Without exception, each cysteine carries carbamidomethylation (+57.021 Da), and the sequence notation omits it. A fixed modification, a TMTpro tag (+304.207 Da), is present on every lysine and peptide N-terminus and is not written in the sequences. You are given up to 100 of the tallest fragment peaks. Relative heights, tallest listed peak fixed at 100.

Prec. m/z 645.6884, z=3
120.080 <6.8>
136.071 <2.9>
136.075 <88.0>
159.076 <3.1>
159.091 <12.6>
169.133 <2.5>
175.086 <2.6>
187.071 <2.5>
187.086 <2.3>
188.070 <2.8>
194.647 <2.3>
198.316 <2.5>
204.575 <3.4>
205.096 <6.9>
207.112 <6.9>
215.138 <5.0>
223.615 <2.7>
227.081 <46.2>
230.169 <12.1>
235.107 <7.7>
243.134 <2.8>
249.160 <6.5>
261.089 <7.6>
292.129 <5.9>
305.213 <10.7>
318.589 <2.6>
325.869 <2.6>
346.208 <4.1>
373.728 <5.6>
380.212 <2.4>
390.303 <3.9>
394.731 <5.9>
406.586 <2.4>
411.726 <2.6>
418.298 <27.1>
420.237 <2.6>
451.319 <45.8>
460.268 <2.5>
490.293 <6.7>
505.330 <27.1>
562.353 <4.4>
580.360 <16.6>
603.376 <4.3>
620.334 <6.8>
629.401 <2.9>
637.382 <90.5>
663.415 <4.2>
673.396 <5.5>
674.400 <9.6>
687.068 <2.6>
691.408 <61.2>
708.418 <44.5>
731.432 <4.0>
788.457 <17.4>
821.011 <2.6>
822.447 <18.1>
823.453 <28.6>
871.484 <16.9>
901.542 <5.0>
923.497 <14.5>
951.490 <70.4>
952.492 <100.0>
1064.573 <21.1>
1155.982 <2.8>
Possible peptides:
#1 ISWMEIYAGEK [0.99]
Modifications: only the fixed ones; Formula: C77[13C]14H141N15[15N]4O24S; Calculated mass: 1934.0469 Da; Precursor mass error: -1.8 ppm; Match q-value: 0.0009
Peak assignments:
451.319,y1 +K
580.360,y2 +E
637.382,y3 +G
708.418,y4 +A
871.484,y5 +Y
418.298,b1 +I
505.330,b2 +S
691.408,b3 +W
822.447,b4 +M
951.490,b5 +E
1064.573,b6 +I
562.353,y2-H2O
673.396,b3-H2O
390.303,a1
663.415,a3
923.497,a5
159.076,GE-CO internal
187.071,GE internal
207.112,YA-CO internal
215.138,EI-CO internal
235.107,YA internal
243.134,EI internal
261.089,ME internal
292.129,YAG internal
136.075,Imm-Y
159.091,Imm-W
305.213,whole tag

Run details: Digested with trypsin. Instrument | Orbitrap Exploris 480. Fragments with a clear isotope pattern were recalculated as singly charged ions.